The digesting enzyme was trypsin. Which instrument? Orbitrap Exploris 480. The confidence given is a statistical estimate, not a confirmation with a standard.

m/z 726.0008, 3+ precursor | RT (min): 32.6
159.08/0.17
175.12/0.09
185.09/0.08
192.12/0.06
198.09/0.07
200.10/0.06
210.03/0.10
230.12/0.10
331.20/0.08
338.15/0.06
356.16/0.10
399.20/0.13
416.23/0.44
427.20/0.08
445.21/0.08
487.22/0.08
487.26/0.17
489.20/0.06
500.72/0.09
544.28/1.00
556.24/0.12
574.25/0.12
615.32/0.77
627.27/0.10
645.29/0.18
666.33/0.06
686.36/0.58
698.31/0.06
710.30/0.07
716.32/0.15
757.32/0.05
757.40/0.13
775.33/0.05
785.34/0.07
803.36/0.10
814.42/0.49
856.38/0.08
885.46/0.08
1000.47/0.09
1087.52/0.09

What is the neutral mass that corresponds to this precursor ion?
The calculation (m/z − 1.00728) × 3 returns 2174.981 Da.

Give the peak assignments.
544.28 = y6+, 615.32 = y7+, 686.36 = y8+, 814.42 = y10+, 416.23 = y4+, 645.29 = b8+, 159.08 = b2+, 487.26 = y5+, 716.32 = b9+, 757.40 = y9+, 399.20 = y4-NH3+, 574.25 = b7+, 556.24 = b7-H2O+, 803.36 = b10+, 230.12 = b3+, 356.16 = b5-H2O+, 627.27 = b8-H2O+, 1087.52 = y13+, 175.12 = y1+, 185.09 = internal PS, 445.21 = b6+, 885.46 = y11+, 856.38 = b11-H2O+, 427.20 = b6-H2O+, 785.34 = b10-H2O+, 698.31 = b9-H2O+, 200.10 = y4-NH3++

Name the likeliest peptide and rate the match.
SAASGAEAASASGASDAGAAAGAPSGR
Assignment confidence: 99%

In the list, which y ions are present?
y1, y4, y5, y6, y7, y8, y9, y10, y11 and y13.

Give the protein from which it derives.
Uncharacterized protein (CHLRE_12g560250v5, A0A2K3D5J4), residues 85 to 111.